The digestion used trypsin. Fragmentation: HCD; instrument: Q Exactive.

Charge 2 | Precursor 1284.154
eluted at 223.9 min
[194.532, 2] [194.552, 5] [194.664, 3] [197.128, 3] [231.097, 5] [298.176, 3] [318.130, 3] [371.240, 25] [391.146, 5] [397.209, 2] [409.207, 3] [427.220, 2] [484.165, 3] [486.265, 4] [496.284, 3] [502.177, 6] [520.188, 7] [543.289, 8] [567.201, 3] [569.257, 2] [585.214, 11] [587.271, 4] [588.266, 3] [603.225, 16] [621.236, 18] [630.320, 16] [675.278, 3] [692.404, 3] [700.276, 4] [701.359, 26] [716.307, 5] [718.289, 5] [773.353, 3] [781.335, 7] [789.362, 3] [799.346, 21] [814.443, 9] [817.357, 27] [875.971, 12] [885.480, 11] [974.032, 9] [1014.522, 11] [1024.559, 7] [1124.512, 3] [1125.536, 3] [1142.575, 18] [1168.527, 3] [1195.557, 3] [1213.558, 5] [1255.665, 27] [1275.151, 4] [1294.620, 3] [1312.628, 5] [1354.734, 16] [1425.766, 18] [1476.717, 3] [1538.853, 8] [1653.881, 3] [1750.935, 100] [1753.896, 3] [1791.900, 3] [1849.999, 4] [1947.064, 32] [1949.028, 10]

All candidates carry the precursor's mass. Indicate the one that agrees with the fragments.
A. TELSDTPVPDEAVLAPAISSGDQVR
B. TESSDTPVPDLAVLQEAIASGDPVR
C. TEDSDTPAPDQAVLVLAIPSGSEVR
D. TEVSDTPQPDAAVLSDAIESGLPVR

Answer: B

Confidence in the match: 90%
Interpreted peaks: int. PV at 197.128 | b2 at 231.097 | int. TPV at 298.176 | b3 at 318.130 | y3 at 371.240 | int. SSDT at 391.146 | int. PDLA at 397.209 | int. PVPD at 409.207 | y4 at 486.265 | b5-H2O at 502.177 | b5 at 520.188 | y5 at 543.289 | b6-H2O at 603.225 | b6 at 621.236 | y6 at 630.320 | b7-H2O at 700.276 | y7 at 701.359 | b7 at 718.289 | a8 at 789.362 | b8-H2O at 799.346 | y8 at 814.443 | b8 at 817.357 | y17^2 at 875.971 | y9 at 885.480 | y19^2 at 974.032 | y10 at 1014.522 | y20^2 at 1024.559 | b11-H2O at 1124.512 | y11 at 1142.575 | b12-H2O at 1195.557 | b12 at 1213.558 | y12 at 1255.665 | prec-H2O^2 at 1275.151 | b13-H2O at 1294.620 | b13 at 1312.628 | y13 at 1354.734 | y14 at 1425.766 | y15 at 1538.853 | y16 at 1653.881 | y17 at 1750.935 | y18 at 1849.999 | y19 at 1947.064